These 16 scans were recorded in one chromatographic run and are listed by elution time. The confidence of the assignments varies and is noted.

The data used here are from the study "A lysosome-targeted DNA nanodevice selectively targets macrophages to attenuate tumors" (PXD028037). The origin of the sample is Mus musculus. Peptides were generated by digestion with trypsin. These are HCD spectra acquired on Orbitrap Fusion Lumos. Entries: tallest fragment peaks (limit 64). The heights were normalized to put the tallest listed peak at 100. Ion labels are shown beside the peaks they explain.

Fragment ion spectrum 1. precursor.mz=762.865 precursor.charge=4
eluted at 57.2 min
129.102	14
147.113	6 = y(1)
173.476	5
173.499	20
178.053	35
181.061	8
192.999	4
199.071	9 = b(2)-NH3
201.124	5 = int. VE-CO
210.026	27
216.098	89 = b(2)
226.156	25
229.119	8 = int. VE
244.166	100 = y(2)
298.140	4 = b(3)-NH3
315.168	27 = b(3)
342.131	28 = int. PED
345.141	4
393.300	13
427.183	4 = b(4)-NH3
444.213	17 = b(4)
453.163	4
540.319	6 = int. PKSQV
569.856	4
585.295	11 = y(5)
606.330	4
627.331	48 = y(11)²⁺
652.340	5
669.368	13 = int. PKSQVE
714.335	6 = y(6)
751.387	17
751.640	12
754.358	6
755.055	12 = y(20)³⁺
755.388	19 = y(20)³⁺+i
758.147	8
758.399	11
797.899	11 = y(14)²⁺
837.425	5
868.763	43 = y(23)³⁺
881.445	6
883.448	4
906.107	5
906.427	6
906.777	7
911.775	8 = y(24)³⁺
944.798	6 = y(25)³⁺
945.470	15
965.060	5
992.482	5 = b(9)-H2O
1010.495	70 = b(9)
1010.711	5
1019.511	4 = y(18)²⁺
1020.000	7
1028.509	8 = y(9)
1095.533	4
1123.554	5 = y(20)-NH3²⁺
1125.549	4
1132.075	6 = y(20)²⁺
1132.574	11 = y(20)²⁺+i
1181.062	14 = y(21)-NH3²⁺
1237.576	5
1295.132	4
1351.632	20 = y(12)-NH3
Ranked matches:
  SQVEPEDPKSQVEPEDPKSQVEPEDPK isolated at M+1 (good, 90%)
Monoisotopic mass: 3046.4255 Da; Cleavages seen: 12 of 26; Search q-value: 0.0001

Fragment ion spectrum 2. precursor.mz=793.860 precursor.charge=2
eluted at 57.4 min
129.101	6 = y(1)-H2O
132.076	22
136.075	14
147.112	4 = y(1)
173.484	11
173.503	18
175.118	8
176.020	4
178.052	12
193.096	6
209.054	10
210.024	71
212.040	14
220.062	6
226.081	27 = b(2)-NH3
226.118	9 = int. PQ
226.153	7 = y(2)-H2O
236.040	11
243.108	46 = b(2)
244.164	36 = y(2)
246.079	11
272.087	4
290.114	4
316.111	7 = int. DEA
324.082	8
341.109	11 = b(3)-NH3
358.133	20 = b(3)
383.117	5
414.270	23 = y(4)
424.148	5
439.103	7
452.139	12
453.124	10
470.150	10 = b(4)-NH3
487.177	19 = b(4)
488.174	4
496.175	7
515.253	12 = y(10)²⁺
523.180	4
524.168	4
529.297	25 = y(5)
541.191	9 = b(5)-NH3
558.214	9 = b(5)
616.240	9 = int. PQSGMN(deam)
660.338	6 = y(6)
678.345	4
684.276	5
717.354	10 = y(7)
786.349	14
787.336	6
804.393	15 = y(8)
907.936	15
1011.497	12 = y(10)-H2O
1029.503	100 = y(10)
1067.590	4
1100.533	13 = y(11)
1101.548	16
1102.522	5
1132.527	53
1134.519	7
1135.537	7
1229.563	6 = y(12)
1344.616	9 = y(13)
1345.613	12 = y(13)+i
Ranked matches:
  NQDEAPQSGMN(deam)GLPK (firm, 99%)
Monoisotopic mass: 1585.7042 Da; Cleavages seen: 11 of 14; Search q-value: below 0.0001

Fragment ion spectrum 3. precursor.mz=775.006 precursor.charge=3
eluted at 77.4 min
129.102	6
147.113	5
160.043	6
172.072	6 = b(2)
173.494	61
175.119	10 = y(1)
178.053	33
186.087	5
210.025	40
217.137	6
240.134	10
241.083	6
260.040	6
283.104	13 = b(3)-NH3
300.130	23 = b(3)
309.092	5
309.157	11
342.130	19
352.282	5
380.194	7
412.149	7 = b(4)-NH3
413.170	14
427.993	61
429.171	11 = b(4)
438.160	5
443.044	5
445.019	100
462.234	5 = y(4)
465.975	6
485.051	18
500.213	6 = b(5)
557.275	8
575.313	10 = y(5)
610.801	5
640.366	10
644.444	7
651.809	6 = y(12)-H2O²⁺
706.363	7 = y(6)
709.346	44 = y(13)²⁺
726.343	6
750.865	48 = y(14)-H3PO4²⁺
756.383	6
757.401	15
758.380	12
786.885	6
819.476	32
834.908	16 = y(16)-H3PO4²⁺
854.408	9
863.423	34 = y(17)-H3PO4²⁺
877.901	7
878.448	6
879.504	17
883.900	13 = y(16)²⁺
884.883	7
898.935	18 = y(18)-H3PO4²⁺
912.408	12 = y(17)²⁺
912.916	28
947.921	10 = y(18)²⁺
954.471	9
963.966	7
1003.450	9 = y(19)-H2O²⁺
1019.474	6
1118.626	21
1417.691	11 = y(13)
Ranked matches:
  NGQEAGPAT(ph)PTSTTSHMLASER (good, 95%)
Monoisotopic mass: 2321.9948 Da; Cleavages seen: 10 of 21; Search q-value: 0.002

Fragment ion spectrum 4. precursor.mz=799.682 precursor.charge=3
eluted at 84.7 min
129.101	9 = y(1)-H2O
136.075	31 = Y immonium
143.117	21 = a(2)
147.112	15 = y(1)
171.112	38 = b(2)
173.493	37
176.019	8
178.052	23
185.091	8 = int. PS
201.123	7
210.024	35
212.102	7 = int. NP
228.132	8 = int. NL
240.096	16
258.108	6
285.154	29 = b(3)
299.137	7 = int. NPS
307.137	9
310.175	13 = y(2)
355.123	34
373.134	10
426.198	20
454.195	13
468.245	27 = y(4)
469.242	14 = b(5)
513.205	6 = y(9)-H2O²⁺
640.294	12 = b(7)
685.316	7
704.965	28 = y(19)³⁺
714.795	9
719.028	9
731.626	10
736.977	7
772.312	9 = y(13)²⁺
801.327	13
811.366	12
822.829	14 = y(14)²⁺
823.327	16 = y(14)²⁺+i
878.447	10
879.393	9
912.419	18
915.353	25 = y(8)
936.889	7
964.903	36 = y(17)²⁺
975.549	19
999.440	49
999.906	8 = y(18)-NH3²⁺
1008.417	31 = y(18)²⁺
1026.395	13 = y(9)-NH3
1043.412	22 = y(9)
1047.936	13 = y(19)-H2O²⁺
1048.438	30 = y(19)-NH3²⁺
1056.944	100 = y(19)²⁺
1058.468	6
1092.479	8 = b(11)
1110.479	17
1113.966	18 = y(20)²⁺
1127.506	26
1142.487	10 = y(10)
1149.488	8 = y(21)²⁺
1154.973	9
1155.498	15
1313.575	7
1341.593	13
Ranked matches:
  VANPSGNLTDTYVQDC(cam)GDGTYK + a sodium ion in place of a proton (+21.982 Da) (site open) (good, 90%)

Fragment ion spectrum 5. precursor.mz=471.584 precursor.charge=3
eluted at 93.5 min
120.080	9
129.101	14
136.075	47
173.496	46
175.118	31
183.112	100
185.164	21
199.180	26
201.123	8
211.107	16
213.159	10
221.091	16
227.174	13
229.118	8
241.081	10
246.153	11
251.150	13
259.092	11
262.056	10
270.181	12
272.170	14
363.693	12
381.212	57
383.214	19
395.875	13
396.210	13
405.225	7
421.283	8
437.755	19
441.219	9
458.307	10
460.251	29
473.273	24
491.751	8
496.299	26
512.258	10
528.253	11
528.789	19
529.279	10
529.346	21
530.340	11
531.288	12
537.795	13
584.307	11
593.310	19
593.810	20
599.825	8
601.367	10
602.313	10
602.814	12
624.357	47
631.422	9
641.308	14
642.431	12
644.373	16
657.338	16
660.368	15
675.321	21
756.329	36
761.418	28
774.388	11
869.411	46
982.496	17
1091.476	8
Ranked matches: no confident match

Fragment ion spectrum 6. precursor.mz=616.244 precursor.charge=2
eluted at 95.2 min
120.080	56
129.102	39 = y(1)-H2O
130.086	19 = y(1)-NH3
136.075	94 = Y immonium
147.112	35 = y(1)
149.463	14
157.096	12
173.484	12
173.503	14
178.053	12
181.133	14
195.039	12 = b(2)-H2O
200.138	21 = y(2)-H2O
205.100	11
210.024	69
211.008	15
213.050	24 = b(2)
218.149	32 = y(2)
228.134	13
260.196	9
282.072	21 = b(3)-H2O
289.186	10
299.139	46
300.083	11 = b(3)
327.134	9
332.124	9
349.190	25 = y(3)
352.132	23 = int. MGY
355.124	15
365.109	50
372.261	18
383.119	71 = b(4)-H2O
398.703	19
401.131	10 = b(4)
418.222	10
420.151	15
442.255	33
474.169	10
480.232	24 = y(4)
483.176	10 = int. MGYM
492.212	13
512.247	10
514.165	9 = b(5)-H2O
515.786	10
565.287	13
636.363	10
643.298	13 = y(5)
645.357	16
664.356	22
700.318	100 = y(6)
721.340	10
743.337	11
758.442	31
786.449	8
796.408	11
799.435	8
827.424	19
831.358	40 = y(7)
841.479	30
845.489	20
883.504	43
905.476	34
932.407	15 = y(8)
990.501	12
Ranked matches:
  DN(-nh3)STMGYMMAK (fair, 75%)

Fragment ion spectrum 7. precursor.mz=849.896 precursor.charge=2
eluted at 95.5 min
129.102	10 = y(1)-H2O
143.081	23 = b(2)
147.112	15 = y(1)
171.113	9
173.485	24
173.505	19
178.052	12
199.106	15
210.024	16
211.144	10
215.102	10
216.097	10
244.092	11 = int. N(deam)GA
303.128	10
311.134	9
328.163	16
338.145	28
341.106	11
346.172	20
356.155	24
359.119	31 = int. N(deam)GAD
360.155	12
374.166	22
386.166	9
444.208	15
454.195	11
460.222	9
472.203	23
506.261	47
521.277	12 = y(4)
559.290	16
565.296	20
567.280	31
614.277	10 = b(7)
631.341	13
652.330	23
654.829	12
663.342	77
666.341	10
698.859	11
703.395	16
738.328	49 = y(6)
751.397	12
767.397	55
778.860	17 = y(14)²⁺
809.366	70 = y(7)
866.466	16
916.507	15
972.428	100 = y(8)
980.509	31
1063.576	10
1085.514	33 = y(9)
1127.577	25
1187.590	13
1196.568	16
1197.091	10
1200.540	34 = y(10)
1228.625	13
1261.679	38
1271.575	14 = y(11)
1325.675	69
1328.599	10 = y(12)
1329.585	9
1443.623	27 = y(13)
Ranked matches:
  AALN(deam)GADIYAGC(cam)C(cam)TLK (firm, 98%)
Monoisotopic mass: 1697.7753 Da; Cleavages seen: 11 of 15; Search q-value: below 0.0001

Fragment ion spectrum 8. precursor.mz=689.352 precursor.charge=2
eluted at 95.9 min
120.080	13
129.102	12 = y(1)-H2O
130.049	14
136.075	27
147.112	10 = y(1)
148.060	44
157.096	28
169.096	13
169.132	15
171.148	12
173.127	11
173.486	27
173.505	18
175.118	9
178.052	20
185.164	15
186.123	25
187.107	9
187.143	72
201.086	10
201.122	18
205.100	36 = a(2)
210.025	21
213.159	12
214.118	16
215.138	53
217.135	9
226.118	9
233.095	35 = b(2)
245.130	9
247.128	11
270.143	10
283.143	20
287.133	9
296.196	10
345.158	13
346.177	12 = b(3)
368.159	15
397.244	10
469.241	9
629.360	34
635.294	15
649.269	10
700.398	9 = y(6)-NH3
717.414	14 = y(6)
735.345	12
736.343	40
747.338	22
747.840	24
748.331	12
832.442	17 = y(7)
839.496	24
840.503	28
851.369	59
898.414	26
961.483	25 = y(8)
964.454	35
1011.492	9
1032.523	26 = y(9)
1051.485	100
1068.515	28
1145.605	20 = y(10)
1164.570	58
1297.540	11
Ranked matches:
  TMLAEN(deam)NLETLK (good, 85%)
Monoisotopic mass: 1376.6857 Da; Cleavages seen: 6 of 11; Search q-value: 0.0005

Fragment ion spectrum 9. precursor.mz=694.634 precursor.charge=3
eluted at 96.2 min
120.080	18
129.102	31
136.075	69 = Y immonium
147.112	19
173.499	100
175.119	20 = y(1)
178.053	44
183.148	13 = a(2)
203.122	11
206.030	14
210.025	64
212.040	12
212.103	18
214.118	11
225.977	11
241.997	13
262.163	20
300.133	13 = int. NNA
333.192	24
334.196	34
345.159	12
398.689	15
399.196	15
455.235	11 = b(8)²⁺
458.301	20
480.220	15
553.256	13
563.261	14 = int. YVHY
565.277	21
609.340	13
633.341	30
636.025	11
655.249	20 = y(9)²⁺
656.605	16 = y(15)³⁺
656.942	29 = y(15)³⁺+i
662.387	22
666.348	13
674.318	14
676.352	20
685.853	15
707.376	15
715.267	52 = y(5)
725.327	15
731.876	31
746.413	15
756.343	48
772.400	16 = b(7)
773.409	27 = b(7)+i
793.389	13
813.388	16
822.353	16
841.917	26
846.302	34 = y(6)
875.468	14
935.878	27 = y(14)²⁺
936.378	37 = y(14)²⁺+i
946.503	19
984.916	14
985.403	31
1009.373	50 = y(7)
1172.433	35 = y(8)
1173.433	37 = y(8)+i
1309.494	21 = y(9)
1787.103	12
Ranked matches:
  LPNNAYVHYYMGC(cam)C(cam)YR isolated at M+1 (good, 90%)
Monoisotopic mass: 2079.8754 Da; Cleavages seen: 8 of 15; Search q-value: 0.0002

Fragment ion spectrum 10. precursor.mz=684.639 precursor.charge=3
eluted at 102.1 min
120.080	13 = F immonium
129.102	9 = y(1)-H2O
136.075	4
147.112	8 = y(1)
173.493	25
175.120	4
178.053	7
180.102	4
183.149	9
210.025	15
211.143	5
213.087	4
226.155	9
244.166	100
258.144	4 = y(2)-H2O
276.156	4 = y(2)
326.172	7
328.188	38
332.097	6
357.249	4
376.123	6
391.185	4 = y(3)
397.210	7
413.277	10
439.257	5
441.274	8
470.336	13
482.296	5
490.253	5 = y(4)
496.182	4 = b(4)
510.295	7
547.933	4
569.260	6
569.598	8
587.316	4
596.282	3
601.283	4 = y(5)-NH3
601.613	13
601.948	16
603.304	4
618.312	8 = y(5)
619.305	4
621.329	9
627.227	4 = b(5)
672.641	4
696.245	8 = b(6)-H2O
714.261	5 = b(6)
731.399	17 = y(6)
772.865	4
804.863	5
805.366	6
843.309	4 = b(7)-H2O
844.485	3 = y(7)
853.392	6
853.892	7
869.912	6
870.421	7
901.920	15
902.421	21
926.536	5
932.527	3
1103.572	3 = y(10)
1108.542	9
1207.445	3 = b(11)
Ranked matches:
  NHDEMSFSSGDIIQVDEK isolated at M+1 (firm, 99%)
Monoisotopic mass: 2049.8949 Da; Cleavages seen: 11 of 17; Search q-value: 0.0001

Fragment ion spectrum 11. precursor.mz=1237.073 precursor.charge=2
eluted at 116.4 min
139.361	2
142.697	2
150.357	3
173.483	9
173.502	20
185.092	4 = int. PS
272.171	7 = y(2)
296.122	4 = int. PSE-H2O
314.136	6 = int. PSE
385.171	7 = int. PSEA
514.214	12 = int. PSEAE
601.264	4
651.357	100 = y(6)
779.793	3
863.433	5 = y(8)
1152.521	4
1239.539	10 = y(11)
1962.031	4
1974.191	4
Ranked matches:
  GIPSEAESFTTLSC(cam)EPDPPNAPR isolated at M+1 (tentative, 60%)

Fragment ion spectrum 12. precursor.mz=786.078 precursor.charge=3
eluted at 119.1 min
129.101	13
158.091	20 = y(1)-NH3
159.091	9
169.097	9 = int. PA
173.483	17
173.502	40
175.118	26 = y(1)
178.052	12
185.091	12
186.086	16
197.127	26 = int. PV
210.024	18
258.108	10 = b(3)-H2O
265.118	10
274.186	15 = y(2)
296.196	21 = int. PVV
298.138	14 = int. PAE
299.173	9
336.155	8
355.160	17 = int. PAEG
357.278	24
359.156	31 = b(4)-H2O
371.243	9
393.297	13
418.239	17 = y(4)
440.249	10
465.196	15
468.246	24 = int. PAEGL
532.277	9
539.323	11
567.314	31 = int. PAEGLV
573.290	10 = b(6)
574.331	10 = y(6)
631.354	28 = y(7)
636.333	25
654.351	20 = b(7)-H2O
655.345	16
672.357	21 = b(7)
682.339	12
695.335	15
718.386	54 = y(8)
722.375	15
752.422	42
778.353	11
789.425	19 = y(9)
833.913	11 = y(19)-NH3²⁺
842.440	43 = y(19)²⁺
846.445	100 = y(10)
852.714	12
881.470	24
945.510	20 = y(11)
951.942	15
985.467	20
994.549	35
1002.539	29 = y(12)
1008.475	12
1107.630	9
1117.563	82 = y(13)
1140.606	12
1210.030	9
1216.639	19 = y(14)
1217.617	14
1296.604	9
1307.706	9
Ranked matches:
  SSTTPVVPAEGLVN(deam)GVGASGGVSGVR isolated at M+1 (good, 90%)
Monoisotopic mass: 2354.2078 Da; Cleavages seen: 14 of 25

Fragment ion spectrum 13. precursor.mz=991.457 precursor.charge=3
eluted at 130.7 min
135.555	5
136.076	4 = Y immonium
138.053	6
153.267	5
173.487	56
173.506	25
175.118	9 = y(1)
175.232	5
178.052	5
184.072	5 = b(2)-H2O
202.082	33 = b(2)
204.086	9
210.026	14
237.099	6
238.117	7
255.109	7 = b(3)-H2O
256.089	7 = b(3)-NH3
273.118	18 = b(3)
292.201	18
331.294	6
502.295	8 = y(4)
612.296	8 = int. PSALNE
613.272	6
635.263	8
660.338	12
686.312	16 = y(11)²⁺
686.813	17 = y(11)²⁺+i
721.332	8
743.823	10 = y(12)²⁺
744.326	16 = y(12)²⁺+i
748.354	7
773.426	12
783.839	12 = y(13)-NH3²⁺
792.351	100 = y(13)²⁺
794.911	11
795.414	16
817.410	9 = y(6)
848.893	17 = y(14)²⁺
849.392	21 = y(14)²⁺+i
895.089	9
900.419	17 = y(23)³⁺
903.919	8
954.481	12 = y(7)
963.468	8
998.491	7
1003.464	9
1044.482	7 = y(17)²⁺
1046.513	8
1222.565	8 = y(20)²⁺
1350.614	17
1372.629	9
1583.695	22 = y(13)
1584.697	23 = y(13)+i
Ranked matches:
  NSAPSALNEYEVLPN(deam)GC(cam)EAHWEVVER isolated at M+1 (good, 90%)
Monoisotopic mass: 2970.3454 Da; Cleavages seen: 12 of 25

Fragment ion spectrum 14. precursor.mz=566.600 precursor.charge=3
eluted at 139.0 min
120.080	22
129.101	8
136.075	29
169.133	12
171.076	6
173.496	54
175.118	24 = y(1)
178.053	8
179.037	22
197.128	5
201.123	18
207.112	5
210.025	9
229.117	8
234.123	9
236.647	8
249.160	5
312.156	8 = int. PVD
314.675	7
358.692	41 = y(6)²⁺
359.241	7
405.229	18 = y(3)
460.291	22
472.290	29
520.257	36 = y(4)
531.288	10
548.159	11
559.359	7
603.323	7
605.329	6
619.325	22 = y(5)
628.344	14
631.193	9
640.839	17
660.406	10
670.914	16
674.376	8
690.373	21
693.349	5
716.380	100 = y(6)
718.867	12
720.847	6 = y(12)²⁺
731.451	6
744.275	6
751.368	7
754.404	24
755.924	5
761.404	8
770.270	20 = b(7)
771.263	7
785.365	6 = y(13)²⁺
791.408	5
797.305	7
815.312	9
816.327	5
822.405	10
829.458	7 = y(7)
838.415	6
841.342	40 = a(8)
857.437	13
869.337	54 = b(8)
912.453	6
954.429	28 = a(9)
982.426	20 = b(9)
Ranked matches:
  GAEEMETVIPVDVMR with a sodium ion in place of a proton (+21.982 Da); the site is not settled (good, 90%)

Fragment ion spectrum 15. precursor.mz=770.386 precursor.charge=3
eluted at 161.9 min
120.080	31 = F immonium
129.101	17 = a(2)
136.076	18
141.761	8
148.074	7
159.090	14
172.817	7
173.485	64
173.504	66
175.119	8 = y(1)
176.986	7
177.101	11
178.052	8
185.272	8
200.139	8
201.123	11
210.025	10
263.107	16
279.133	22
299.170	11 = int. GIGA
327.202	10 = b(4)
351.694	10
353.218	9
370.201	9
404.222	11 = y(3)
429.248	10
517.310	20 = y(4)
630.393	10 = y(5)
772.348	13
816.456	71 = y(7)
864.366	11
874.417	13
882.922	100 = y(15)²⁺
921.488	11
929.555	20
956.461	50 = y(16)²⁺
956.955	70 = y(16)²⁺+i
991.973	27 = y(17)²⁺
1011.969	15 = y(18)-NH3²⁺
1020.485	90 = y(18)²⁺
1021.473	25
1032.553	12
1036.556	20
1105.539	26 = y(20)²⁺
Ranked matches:
  VGIGAFPTEQDNEIGELLQTR, carrying a sodium ion in place of a proton (+21.982 Da) at an undetermined site (good, 90%)

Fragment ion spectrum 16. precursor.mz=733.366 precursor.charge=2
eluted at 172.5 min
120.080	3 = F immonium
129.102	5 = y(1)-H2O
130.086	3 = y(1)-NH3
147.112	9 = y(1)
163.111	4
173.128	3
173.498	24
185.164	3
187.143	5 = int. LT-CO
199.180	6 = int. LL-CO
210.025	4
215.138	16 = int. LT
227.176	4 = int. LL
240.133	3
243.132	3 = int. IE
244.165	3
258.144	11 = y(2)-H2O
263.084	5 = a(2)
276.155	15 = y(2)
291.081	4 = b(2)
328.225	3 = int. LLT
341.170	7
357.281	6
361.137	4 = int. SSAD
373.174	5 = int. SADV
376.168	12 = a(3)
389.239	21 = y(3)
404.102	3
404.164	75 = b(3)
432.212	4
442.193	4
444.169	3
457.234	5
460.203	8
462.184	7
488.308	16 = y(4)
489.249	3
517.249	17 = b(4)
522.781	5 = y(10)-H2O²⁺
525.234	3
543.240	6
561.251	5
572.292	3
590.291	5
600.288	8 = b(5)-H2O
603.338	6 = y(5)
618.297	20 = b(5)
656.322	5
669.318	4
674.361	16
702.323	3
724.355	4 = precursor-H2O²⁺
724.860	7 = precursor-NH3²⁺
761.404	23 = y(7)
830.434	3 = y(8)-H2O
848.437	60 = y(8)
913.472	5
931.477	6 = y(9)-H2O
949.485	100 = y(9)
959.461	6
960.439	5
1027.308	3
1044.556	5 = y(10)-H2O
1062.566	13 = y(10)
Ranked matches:
  C(pyrocam)FLLTSSADVIEK (fair, 75%)